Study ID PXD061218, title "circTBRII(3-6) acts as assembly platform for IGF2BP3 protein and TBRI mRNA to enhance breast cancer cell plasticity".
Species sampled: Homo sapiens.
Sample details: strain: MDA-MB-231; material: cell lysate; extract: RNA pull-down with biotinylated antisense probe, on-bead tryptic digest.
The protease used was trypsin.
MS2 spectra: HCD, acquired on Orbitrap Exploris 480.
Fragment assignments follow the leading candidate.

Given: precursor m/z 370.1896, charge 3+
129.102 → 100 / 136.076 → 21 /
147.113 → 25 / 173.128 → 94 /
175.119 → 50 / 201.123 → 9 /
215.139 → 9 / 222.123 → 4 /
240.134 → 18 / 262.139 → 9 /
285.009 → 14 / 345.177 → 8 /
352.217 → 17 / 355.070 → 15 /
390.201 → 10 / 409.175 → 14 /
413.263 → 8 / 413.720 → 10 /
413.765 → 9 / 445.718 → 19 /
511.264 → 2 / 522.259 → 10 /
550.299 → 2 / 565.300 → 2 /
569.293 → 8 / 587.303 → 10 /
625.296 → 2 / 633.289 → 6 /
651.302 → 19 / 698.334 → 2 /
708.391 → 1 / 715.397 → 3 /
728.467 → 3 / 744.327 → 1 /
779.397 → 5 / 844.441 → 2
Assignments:
147.113,y1
262.139,y2
522.259,y4
651.302,y5
779.397,y6
390.201,y6(2+)
201.123,b2
587.303,b5
129.102,y1-18
633.289,y5-18
445.718,y7-18(2+)
569.293,b5-18
173.128,a2
136.076,Y immonium
Peptide matches:
* VTEKEPYDK | low, 40%
* VTEEKPYDK | very low, 30%
These differ by one swap of neighbours.